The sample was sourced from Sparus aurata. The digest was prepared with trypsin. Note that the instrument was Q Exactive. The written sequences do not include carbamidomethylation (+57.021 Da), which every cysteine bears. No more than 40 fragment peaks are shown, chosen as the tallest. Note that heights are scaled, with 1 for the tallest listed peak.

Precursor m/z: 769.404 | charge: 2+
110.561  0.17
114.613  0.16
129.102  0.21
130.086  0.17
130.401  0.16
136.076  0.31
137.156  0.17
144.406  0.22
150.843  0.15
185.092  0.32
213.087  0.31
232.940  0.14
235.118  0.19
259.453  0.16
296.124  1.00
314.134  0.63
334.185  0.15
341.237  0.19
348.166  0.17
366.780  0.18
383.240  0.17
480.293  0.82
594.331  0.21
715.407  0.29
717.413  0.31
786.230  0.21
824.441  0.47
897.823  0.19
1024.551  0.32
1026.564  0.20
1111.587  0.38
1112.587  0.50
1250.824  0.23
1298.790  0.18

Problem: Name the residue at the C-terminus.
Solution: K (lysine).

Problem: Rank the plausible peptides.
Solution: DPTLSSIVMNPHVK
Probability correct: 0.99

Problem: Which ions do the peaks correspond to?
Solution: {"383.24": "y_3 +HVK", "480.29": "y_4 +P", "594.33": "y_5 +N", "824.44": "y_7 +VM", "1024.55": "y_9 +SI", "1111.59": "y_10 +S", "213.09": "b_2 +DP", "314.13": "b_3 +T", "129.10": "y_1-H2O", "130.09": "y_1-NH3", "296.12": "b_3-H2O", "185.09": "a_2", "235.12": "internal-PH", "334.19": "internal-PHV", "1112.59": "y_10 isotope"}